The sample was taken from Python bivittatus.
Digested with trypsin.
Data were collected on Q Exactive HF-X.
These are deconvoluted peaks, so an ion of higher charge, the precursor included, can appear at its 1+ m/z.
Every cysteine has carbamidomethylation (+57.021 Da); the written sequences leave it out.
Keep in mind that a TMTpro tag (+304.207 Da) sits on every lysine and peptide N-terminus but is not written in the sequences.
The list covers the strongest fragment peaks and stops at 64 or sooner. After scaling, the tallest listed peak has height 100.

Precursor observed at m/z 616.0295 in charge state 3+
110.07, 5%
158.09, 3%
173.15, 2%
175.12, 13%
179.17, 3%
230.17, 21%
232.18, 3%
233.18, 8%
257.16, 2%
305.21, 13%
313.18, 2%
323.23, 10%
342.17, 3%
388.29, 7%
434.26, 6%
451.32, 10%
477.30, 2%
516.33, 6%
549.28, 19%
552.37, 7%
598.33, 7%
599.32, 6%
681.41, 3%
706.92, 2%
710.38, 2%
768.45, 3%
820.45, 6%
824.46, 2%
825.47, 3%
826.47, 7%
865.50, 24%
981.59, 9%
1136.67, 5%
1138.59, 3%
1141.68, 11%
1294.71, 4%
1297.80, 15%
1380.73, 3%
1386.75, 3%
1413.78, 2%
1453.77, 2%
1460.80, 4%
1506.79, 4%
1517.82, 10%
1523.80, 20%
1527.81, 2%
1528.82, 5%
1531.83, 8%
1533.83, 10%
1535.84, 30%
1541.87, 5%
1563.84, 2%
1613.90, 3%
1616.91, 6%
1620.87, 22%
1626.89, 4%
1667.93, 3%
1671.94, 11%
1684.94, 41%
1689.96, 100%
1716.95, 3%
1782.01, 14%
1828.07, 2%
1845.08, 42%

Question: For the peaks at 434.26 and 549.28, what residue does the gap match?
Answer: The distance between the peaks is 115.02, which fits the residue mass of aspartate (D), 115.03.

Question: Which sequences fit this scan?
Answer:
1. EDKPSETK, probability 0.99

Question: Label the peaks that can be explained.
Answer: 305.21 cleaved tag; 434.26 b1+; 451.32 y1+; 549.28 b2+; 552.37 y2+; 681.41 y3+; 706.92 y7++; 768.45 y4+; 865.50 y5+; 981.59 b3+; 1294.71 b6+; 1297.80 y6+

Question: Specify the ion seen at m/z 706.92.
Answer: The m/z 706.92 peak is y7++, meaning the last 7 residues (DKPSETK), charge 2+.

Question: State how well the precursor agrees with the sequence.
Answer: Theoretical m/z 616.0295; mass error +0.1 ppm.

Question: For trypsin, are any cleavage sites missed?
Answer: No missed cleavages.

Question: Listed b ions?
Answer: b1, b2, b3 and b6.